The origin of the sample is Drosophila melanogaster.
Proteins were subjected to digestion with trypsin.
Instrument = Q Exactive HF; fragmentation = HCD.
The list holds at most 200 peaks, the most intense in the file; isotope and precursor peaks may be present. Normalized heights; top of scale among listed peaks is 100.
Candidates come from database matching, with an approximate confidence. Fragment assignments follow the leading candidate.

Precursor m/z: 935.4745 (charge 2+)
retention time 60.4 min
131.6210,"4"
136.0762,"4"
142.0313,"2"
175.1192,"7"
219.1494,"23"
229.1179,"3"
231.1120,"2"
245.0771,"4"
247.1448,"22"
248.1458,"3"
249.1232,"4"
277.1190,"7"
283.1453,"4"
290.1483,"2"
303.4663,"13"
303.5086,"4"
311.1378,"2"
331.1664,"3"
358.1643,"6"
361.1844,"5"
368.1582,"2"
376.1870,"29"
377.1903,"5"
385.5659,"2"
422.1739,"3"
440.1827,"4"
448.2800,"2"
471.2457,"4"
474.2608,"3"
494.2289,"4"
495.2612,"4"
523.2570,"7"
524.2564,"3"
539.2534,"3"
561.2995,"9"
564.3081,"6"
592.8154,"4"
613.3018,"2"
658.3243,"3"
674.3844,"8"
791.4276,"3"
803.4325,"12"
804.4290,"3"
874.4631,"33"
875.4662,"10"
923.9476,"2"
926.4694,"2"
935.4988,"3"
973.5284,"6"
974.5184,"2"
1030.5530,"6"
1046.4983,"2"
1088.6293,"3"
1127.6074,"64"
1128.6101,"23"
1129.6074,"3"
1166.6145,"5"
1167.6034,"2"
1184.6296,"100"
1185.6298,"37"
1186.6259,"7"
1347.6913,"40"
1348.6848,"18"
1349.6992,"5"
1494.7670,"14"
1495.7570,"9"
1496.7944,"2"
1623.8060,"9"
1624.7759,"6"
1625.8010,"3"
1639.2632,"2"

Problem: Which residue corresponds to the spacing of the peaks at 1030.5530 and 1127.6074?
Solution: For a gap of 97.0544, the match is proline (P), with residue mass 97.0528.

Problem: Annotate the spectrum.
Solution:
175.1192 → y1
290.1483 → y2
361.1844 → y3
561.2995 → y5
674.3844 → y6
803.4325 → y7
874.4631 → y8
973.5284 → y9
1030.5530 → y10
1127.6074 → y11
564.3081 → y11++
1184.6296 → y12
592.8154 → y12++
1347.6913 → y13
1494.7670 → y14
1623.8060 → y15
247.1448 → b2
376.1870 → b3
523.2570 → b4
1166.6145 → y12-H2O
1167.6034 → y12-NH3
219.1494 → a2
495.2612 → a4
926.4694 → parent-H2O++
229.1179 → int VE
249.1232 → int EF-CO
277.1190 → int EF
283.1453 → int FY-CO
311.1378 → int FY
368.1582 → int FYG
422.1739 → int EFY-H2O
440.1827 → int EFY
539.2534 → int VEFY
136.0762 → imm(Y)
248.1458 → b2 iso1
377.1903 → b3 iso1
524.2564 → b4 iso1
804.4290 → y7 iso1
875.4662 → y8 iso1
1128.6101 → y11 iso1
1129.6074 → y11 iso2
1185.6298 → y12 iso1
1186.6259 → y12 iso2
1348.6848 → y13 iso1
1349.6992 → y13 iso2

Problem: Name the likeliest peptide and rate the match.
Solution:
  FVEFYGPGVAELSIADR (99%)
Another precursor seems to contribute: DELIVEGNDIESVSGSAALIQQSTTVK (3+, m/z 935.15): b2 245.0771, b3 358.1643, y4 448.2800, b4 471.2457, y7 791.4276, y10 1088.6293